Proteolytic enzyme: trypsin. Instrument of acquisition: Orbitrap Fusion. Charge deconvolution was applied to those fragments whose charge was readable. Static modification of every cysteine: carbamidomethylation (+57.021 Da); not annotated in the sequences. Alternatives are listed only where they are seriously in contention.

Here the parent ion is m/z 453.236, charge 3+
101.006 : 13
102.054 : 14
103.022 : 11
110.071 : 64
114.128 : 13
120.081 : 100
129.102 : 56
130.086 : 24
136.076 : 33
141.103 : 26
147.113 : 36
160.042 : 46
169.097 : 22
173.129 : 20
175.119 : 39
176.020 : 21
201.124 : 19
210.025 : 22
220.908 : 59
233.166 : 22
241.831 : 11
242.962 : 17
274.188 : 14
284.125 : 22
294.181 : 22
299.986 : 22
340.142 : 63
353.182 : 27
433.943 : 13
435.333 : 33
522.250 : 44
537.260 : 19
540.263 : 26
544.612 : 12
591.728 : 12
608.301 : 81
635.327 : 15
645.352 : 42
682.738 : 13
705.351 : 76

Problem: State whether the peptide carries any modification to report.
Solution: None to report.

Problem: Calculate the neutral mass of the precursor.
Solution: Taking the proton mass 1.00728 off the m/z and then multiplying by 3 gives 1356.686 Da.

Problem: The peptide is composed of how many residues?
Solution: 12 residues long.

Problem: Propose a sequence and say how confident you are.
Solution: MAHLSLPADQFK (0.99)

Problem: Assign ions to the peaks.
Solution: {"imm. F": 120.081, "y5": 608.301, "y6": 705.351, "imm. H": 110.071, "b3": 340.142, "y1-18": 129.102, "b5-18": 522.250, "y1": 147.113, "y6(2+)": 353.182, "b5": 540.263, "internal-PA-28": 141.103, "y1-17": 130.086, "y2": 294.181, "internal-PA": 169.097, "internal-PAD": 284.125, "internal-LS-28": 173.129, "internal-LS": 201.124, "y4": 537.260, "b6-18": 635.327}